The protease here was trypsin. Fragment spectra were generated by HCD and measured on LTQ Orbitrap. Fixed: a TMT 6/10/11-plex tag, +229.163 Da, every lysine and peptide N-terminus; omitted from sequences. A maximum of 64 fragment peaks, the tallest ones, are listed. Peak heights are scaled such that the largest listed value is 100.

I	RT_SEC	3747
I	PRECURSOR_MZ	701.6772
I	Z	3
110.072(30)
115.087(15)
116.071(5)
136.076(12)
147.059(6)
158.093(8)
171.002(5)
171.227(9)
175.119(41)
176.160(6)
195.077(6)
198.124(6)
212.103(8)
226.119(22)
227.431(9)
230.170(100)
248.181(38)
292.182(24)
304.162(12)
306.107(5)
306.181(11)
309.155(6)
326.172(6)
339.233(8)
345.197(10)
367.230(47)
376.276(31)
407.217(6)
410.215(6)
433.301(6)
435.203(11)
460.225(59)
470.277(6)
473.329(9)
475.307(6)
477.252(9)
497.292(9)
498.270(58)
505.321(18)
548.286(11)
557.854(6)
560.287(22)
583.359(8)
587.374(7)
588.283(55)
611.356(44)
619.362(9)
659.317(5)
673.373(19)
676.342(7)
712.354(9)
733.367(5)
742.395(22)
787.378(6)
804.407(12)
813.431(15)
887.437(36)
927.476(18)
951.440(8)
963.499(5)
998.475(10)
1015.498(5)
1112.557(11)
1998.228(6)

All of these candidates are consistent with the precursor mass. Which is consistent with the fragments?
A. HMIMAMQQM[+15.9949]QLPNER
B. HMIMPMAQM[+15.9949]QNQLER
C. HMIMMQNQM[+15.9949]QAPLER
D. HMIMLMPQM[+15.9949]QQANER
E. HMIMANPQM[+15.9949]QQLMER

E. Matched b and y ions stand at 9 for A, 7 for B, 7 for C, 8 for D and 15 for E.

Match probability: 99%
Assignments:
intact tag 230.170
b2+ 498.270
b1+ 367.230
b3+ 611.356
y1+ 175.119
y7-CH4SO+ 887.437
immonium H 110.072
b4+ 742.395
b6+ 927.476
b5+ 813.431
y2+ 304.162
y6+ 804.407
y9-CH4SO+ 1112.557
y4+ 548.286
y3+ 435.203
b3++ 306.181
y1-NH3+ 158.093
a1+ 339.233
a3+ 583.359
y7+ 951.440
y5+ 676.342
a2+ 470.277
y6-NH3+ 787.378
b5++ 407.217
y8-CH4SO+ 1015.498
y5-NH3+ 659.317